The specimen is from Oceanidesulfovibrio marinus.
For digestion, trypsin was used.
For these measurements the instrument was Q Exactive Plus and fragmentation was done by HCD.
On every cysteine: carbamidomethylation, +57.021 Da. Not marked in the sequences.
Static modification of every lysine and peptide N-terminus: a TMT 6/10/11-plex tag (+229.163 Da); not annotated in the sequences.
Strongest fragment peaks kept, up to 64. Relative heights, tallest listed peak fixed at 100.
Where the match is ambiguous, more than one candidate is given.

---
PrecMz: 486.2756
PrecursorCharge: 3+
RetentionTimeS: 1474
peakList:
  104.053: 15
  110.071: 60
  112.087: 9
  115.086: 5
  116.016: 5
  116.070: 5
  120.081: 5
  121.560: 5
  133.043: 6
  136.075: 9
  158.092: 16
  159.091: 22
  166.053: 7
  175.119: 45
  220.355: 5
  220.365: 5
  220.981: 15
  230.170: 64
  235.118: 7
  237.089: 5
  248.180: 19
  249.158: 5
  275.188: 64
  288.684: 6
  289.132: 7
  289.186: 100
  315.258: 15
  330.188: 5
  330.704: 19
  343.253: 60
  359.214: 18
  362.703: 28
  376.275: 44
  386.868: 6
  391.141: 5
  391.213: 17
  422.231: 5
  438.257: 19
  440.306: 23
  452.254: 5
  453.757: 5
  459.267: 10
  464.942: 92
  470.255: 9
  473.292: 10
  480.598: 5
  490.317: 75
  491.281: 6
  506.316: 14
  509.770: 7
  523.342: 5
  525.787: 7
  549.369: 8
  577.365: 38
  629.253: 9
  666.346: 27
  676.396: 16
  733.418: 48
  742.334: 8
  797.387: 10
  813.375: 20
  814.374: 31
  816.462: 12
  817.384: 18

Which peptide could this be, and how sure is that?
IPHM(ox)GWNK
Confidence in the match: very high, 99%
Lower-ranked matches: none in contention

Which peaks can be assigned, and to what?
104.053 M immonium | 110.071 H immonium | 159.091 W immonium | 230.170 cleaved tag | 235.118 internal PH | 289.186 b3^2+ | 315.258 a1 | 330.188 y3-NH3^2+ | 343.253 b1 | 362.703 b4^2+ | 376.275 y1 | 391.141 internal M(ox)GW | 391.213 b5^2+ | 440.306 b2 | 464.942 precursor-CH4SO^3+ | 473.292 y2-NH3 | 480.598 precursor-NH3^3+ | 490.317 y2 | 549.369 a3 | 577.365 b3 | 676.396 y3 | 733.418 y4

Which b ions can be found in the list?
b1, b2, b3, b4 and b5.

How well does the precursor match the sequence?
The theoretical value, m/z 486.2760, yields a relative error of -0.9 ppm.